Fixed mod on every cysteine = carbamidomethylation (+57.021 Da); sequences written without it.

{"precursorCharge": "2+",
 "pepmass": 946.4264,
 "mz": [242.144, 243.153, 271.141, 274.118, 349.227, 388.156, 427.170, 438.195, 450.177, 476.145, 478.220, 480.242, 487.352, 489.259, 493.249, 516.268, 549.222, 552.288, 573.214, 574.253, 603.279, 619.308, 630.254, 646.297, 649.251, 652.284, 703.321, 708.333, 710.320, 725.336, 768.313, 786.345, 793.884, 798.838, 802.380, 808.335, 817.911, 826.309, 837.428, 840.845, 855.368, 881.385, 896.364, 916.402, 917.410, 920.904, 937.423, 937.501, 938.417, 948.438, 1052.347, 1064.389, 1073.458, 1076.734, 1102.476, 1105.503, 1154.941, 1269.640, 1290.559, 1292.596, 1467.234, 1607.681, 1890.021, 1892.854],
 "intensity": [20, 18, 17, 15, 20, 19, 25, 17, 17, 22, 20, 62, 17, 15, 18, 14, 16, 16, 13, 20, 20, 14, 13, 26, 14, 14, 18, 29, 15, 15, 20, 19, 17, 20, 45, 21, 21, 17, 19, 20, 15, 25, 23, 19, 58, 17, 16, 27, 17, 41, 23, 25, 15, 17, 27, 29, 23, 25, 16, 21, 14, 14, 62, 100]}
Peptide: LQSTGDTSWDSYATTMK
Conf.: 0.90
Close rivals: none close
PTMs: none | Formula: C80H122N20O31S | Theoretical neutral mass: 1890.8306 Da | Precursor error: +4.1 ppm | Backbone bonds with an ion: 5 of 16 | From protein: Testis-expressed protein 26 (Tex26, Q0VB26) | Protein's organism: Mus musculus | Observed mass: 1890.838 Da | Residues whose order the peaks leave open: L1-D6, D10-A13, T14-K17
Assigned peaks: 480.24 -> y4, 1102.48 -> y9, 916.40 -> y8, 703.32 -> b7, 1290.56 -> y11

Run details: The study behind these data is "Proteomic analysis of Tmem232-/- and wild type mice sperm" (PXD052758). Sampled organism(s): Mus musculus. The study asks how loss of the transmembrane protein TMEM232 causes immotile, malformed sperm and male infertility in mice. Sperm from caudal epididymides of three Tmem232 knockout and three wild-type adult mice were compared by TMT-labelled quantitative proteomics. Experimental condition: material: sperm from caudal epididymis; time: 8 weeks old; multiplexed genotypes: Tmem232 knockout and wild type. The peptides come from proteins digested with trypsin. Instrument | timsTOF Pro. Multiply charged fragments may be listed at their singly charged m/z, since the data were charge-deconvoluted.